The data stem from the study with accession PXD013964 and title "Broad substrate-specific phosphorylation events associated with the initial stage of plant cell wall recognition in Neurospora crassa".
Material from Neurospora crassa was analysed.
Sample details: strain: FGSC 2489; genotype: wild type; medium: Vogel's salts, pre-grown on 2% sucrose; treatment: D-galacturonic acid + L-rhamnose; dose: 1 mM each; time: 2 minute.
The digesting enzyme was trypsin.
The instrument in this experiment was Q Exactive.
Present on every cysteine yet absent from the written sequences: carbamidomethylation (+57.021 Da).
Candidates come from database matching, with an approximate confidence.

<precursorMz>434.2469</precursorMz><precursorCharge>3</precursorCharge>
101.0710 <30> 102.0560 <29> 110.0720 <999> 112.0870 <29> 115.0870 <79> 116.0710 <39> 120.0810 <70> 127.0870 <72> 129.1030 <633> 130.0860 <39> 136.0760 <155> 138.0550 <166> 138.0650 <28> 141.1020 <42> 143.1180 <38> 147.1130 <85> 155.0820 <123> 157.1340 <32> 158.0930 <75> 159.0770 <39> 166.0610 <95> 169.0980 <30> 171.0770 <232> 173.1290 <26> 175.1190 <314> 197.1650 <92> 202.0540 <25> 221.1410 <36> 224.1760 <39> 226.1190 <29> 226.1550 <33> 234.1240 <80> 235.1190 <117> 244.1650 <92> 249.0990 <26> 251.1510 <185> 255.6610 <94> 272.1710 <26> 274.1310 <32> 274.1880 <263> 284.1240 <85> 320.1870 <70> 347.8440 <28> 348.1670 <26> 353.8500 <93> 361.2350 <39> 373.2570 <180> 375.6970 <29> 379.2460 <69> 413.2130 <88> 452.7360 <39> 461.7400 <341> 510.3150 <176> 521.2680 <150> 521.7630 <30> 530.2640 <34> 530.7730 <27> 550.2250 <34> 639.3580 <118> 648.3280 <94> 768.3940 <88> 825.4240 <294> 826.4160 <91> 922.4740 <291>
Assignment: KLHPGEEHVVR [90%]
Chemical formula: C57H93N19O16; Calculated mass: 1299.7048 Da; Mass error: +10.8 ppm; Explained intensity: 64%; Backbone bonds with an ion: 9 of 10; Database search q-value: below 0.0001; Protein's organism: Neurospora crassa
Fragment ions: 102.0560: immonium E | 110.0720: immonium H | 112.0870: immonium R-NH3 | 127.0870: int(PG-CO) | 155.0820: int(PG) | 158.0930: y1-NH3 | 175.1190: y1 | 224.1760: b2-H2O | 235.1190: int(HP) | 251.1510: int(LH) | 255.6610: y4^2+ | 274.1880: y2 | 284.1240: int(PGE) | 320.1870: y5^2+ | 353.8500: y9^3+ | 361.2350: b3-H2O | 373.2570: y3 | 375.6970: y6-H2O^2+ | 379.2460: b3 | 413.2130: y7^2+ | 452.7360: y8-H2O^2+ | 461.7400: y8^2+ | 510.3150: y4 | 521.2680: y9-H2O^2+ | 521.7630: y9-NH3^2+ | 530.2640: y9^2+ | 550.2250: int(PGEEH) | 639.3580: y5 | 768.3940: y6 | 825.4240: y7 | 922.4740: y8